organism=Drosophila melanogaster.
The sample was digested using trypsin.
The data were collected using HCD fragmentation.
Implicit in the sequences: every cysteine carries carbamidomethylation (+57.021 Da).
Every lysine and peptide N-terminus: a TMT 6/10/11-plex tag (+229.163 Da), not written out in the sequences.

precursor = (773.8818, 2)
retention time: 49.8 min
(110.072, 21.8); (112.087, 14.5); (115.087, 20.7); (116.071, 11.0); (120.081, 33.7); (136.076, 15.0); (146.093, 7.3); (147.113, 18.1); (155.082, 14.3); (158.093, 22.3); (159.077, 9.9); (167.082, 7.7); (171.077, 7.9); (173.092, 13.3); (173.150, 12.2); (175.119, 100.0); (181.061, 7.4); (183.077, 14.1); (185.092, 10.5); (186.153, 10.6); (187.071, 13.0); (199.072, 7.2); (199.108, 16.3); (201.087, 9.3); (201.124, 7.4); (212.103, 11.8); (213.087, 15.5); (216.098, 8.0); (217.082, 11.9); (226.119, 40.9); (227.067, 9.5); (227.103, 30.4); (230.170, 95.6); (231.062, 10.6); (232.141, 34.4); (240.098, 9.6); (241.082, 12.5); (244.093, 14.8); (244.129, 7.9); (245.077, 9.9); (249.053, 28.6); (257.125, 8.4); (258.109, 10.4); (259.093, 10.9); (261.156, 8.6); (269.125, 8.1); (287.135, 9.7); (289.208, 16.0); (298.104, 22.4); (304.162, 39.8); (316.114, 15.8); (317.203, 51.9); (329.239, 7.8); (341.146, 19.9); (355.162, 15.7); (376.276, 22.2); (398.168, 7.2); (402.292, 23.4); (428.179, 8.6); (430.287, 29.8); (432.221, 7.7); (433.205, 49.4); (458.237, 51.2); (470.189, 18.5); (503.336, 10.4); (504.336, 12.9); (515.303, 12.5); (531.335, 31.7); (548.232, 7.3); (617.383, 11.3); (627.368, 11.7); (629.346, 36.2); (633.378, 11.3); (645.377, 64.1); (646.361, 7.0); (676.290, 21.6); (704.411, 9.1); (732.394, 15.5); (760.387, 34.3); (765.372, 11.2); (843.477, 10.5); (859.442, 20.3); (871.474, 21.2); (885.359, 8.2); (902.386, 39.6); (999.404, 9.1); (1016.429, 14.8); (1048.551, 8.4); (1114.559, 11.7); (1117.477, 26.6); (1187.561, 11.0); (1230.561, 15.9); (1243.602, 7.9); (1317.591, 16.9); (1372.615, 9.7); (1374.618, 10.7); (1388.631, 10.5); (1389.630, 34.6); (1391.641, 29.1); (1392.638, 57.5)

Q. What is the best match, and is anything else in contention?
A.
1. SITNPEQDEER 99%

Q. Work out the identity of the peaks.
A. 112.087 -> imm. R-17, 158.093 -> y1-17, 175.119 -> y1, 230.170 -> cleaved tag, 287.135 -> y2-17, 289.208 -> a1, 304.162 -> y2, 317.203 -> b1, 341.146 -> int(NPE), 355.162 -> int(PEQ), 402.292 -> a2, 430.287 -> b2, 433.205 -> y3, 470.189 -> int(PEQD), 503.336 -> a3, 531.335 -> b3, 548.232 -> y4, 617.383 -> a4, 627.368 -> b4-18, 645.377 -> b4, 676.290 -> y5, 765.372 -> precursor-17^2, 843.477 -> a6, 871.474 -> b6, 885.359 -> y7-17, 902.386 -> y7, 999.404 -> y8-17, 1016.429 -> y8, 1114.559 -> b8, 1117.477 -> y9, 1230.561 -> y10, 1243.602 -> b9

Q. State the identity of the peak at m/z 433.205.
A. The signal at m/z 433.205 corresponds to y3, namely the last 3 residues (EER), charge 1+.

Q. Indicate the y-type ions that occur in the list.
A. y1, y2, y3, y4, y5, y7, y8, y9 and y10.

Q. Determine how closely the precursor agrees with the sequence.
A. The m/z calculates to 773.8810, so the error is +1.1 ppm.